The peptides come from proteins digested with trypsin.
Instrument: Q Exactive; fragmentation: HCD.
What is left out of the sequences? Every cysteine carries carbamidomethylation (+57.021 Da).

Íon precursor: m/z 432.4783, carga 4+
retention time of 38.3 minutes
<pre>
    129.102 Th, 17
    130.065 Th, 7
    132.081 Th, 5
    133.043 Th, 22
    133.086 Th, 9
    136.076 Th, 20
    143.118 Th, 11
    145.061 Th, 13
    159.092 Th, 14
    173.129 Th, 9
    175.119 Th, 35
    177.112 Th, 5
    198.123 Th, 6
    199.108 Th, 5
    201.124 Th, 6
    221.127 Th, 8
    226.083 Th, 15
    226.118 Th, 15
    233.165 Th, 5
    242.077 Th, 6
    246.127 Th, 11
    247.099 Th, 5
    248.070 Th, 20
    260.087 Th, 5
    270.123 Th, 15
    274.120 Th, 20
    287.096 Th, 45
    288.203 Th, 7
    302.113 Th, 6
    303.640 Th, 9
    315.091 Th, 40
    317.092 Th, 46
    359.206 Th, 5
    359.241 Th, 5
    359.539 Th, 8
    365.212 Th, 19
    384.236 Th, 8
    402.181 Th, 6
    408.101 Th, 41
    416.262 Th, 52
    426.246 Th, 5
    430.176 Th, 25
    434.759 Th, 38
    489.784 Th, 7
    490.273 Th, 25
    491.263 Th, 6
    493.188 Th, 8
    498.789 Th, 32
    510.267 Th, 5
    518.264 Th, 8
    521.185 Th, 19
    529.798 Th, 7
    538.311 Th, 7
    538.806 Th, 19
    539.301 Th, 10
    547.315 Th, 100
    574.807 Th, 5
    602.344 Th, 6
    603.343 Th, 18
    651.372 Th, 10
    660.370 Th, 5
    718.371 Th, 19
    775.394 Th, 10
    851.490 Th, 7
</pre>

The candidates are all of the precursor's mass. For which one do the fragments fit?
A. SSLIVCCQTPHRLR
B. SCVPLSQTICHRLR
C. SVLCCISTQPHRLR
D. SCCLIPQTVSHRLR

Candidate D. Matched b and y ions stand at 3 for A, 4 for B, 3 for C and 11 for D.

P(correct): 0.99
Explained peaks: 175.119 (y(1)), 288.203 (y(2)), 384.236 (y(6)^2), 434.759 (y(7)^2), 498.789 (y(8)^2), 547.315 (y(9)^2), 365.212 (y(9)^3), 248.070 (b(2)), 408.101 (b(3)), 521.185 (b(4)), 518.264 (b(13)^3), 651.372 (y(5)-17), 851.490 (y(7)-17), 426.246 (y(7)-17^2), 489.784 (y(8)-18^2), 490.273 (y(8)-17^2), 538.311 (y(9)-18^2), 538.806 (y(9)-17^2), 493.188 (a(4)), 173.129 (internal TV-28), 198.123 (internal PQ-28), 201.124 (internal TV), 226.118 (internal PQ), 246.127 (internal CL-28), 274.120 (internal CL), 133.043 (imm. C(cam))